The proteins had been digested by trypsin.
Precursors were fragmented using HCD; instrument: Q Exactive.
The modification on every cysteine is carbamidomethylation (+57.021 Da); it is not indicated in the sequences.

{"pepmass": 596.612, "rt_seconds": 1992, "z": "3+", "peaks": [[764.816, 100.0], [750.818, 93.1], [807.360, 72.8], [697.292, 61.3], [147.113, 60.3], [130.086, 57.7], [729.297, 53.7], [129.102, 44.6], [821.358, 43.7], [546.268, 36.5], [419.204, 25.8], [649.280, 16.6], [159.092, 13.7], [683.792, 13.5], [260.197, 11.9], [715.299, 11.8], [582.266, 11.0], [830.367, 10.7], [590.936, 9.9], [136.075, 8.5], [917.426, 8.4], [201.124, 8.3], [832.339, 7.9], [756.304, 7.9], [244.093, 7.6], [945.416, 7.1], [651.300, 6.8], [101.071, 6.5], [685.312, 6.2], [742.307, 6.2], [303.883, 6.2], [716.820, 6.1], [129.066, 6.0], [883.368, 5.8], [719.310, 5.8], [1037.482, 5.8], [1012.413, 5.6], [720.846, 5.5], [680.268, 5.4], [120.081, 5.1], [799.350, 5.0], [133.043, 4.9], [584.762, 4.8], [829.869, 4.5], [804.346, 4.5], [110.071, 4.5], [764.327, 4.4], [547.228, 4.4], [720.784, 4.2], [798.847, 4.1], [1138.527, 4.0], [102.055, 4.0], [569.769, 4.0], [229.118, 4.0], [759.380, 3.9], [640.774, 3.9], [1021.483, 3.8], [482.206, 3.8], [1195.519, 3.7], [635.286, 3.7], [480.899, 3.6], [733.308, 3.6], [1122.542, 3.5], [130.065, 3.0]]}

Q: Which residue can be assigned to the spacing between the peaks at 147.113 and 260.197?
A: Between the peaks lies a gap of 113.084, matching leucine or isoleucine (L/I), for which the residue mass is 113.084.

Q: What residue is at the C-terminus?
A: Lysine (K).

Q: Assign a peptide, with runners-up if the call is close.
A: RFDYDWERECAIK - 0.99

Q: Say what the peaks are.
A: 102.06 -> imm E, 120.08 -> imm F, 129.10 -> y1-H2O, 130.09 -> y1-NH3, 133.04 -> imm C(cam), 136.08 -> imm Y, 147.11 -> y1, 159.09 -> imm W, 260.20 -> y2, 419.20 -> b3, 546.27 -> y8^2, 582.27 -> b4, 584.76 -> b8^2, 590.94 -> parent-NH3^3, 640.77 -> b9-NH3^2, 649.28 -> b9^2, 680.27 -> b5-NH3, 685.31 -> y10^2, 697.29 -> b5, 720.78 -> b10-NH3^2, 729.30 -> b10^2, 756.30 -> b11-NH3^2, 759.38 -> y6-NH3, 764.82 -> b11^2, 807.36 -> y12-H2O^2, 821.36 -> b12^2, 883.37 -> b6, 1012.41 -> b7

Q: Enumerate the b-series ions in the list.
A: b3, b4, b5, b6, b7, b8, b9, b10, b11 and b12.

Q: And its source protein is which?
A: Ubiquitin carboxyl-terminal hydrolase 9X (USP9X, Q93008), residues 1799 to 1811; it is shared, with other genes numbering 1.

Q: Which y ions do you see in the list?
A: y1, y2, y8 and y10.